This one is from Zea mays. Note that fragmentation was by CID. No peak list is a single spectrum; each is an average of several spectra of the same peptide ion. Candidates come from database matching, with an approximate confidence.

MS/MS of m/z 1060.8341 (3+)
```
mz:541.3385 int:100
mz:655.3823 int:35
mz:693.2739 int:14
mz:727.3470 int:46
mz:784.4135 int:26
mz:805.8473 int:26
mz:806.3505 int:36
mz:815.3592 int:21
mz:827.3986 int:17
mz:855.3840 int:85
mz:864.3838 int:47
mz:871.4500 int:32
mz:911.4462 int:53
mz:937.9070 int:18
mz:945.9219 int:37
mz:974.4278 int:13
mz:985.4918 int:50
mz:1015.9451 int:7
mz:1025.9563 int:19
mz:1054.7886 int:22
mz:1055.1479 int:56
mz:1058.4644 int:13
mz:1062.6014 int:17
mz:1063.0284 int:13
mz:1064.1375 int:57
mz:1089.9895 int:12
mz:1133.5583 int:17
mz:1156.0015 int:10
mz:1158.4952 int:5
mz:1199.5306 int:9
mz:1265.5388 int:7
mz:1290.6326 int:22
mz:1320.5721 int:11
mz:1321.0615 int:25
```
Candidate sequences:
- AMVHFQMNVGDEPATVYGTFNSENPGIVR (90%)
PTMs: none
Formula: C139H210N38O44S2
Theoretical neutral mass: 3179.4805 Da
Identified fragments: 541.3385 is y5, 855.3840 is b16-H2O²⁺, 1055.1479 is precursor-NH3³⁺, 911.4462 is y17²⁺, 985.4918 is y9, 864.3838 is b16²⁺, 727.3470 is y13²⁺, 945.9219 is b17²⁺, 806.3505 is b15-NH3²⁺, 655.3823 is y6, 871.4500 is y8, 784.4135 is y7, 805.8473 is b15-H2O²⁺, 1321.0615 is b24²⁺+i, 1290.6326 is y12, 827.3986 is y15²⁺, 1058.4644 is b9, 974.4278 is b18²⁺, 1089.9895 is b20-NH3²⁺, 1320.5721 is b24²⁺, 1015.9451 is b19-H2O²⁺